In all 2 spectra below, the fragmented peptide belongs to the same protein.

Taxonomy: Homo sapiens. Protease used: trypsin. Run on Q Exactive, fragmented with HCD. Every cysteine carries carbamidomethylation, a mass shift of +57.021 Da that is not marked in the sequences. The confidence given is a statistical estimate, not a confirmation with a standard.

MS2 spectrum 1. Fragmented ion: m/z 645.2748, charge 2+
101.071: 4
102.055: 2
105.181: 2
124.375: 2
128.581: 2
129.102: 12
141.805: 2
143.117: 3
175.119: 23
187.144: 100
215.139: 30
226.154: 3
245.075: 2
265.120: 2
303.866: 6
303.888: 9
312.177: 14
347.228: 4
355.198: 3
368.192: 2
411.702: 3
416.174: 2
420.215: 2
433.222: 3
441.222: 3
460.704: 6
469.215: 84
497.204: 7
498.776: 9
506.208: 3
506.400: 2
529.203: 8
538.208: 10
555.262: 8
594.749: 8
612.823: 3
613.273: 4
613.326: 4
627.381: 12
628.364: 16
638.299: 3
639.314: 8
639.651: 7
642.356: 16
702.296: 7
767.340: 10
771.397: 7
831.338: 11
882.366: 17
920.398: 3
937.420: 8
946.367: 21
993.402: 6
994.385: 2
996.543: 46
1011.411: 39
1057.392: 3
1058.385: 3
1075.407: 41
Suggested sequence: TLEDQ[+0.9840]M[+15.9949]NEHR, probability 0.99
Peak assignments:
- 102.055: imm E
- 175.119: y1+
- 187.144: a2+
- 215.139: b2+
- 245.075: int(ED)
- 312.177: y2+
- 416.174: y6++
- 441.222: y3+
- 506.208: y8-CH4SO++
- 529.203: y8-H2O++
- 538.208: y8++
- 555.262: y4+
- 594.749: y9++
- 613.273: precursor-CH4SO++
- 638.299: y5-CH4SO+
- 702.296: y5+
- 767.340: y6-CH4SO+
- 831.338: y6+
- 882.366: y7-CH4SO+
- 946.367: y7+
- 1011.411: y8-CH4SO+
- 1057.392: y8-H2O+
- 1058.385: y8-NH3+
- 1075.407: y8+

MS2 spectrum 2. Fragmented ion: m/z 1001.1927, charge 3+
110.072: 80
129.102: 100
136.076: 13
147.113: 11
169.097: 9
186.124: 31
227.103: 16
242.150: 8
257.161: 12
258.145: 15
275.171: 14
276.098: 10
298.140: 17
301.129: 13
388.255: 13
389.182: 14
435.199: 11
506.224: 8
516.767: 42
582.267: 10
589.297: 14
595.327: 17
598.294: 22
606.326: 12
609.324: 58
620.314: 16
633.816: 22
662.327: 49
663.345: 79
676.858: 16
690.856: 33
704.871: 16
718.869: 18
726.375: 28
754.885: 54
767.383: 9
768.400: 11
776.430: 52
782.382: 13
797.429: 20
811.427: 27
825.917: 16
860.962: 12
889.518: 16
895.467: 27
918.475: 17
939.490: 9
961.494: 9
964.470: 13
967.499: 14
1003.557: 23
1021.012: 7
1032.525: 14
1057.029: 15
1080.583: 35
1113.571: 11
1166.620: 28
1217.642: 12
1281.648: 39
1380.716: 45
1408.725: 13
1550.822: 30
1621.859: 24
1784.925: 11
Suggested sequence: GKPEAHFSLIHYAGIVDYNIIGW[+31.9898]LQK, probability 0.90
Peak assignments:
- 110.072: imm H
- 129.102: y1-H2O+
- 136.076: imm Y
- 147.113: y1+
- 169.097: b2-NH3+
- 186.124: b2+
- 227.103: int(PE)
- 242.150: int(LQ)
- 257.161: y2-H2O+
- 258.145: y2-NH3+
- 275.171: y2+
- 276.098: int(GW[+31.9898])
- 298.140: int(PEA)
- 301.129: int(HY)
- 388.255: y3+
- 389.182: int(IGW[+31.9898])
- 435.199: int(PEAH)
- 506.224: int(DYNI)
- 582.267: int(PEAHF)
- 589.297: y4-NH3+
- 606.326: y4+
- 609.324: b11++
- 620.314: b6+
- 663.345: y5+
- 690.856: b12++
- 726.375: b13++
- 754.885: b14++
- 767.383: b7+
- 776.430: y6+
- 811.427: b15++
- 860.962: b16++
- 889.518: y7+
- 918.475: b17++
- 939.490: y24+++
- 961.494: y16++
- 967.499: b9+
- 1003.557: y8+
- 1057.029: b19++
- 1080.583: b10+
- 1113.571: b20++
- 1166.620: y9+
- 1217.642: b11+
- 1281.648: y10+
- 1380.716: b12+
- 1408.725: y24++
- 1550.822: y13+
- 1621.859: b15+
- 1784.925: y15+

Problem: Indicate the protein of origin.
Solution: Myosin-7 (MYH7, P12883).